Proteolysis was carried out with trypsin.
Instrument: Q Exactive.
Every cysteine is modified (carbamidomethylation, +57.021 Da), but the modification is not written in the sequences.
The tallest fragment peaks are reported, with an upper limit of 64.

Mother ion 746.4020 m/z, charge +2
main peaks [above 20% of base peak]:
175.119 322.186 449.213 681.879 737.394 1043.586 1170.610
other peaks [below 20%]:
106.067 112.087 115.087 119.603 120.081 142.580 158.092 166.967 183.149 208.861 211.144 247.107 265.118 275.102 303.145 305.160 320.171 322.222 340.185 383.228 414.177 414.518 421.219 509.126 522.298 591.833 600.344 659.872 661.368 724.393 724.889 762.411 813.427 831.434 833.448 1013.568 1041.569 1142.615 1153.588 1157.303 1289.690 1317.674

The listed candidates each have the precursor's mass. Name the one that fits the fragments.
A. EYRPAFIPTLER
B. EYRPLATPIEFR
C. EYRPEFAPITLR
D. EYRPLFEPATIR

B, EYRPLATPIEFR. In terms of matched b and y ions, the counts are 7 for A, 14 for B, 7 for C and 8 for D.

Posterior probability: 0.99
Fragment matches: 681.879 y(11) 2+ | 322.186 y(2) | 1043.586 y(9) | 737.394 precursor-H2O 2+ | 1170.610 b(10) | 449.213 b(3) | 175.119 y(1) | 1041.569 b(9) | 831.434 b(7) | 833.448 y(7) | 265.118 a(2) | 1142.615 a(10) | 661.368 y(5) | 158.092 y(1)-NH3 | 762.411 y(6) | 600.344 y(10) 2+ | 305.160 y(2)-NH3 | 1317.674 b(11) | 120.081 Imm-F | 275.102 b(2)-H2O | 320.171 int. YR | 340.185 int. PIE | 813.427 b(7)-H2O | 591.833 y(10)-NH3 2+ | 112.087 Imm-R-NH3 | 522.298 y(9) 2+ | 211.144 int. PL | 1289.690 a(11) | 1013.568 a(9) | 1153.588 b(10)-NH3 | 183.149 int. PL-CO | 421.219 a(3) | 383.228 int. PLAT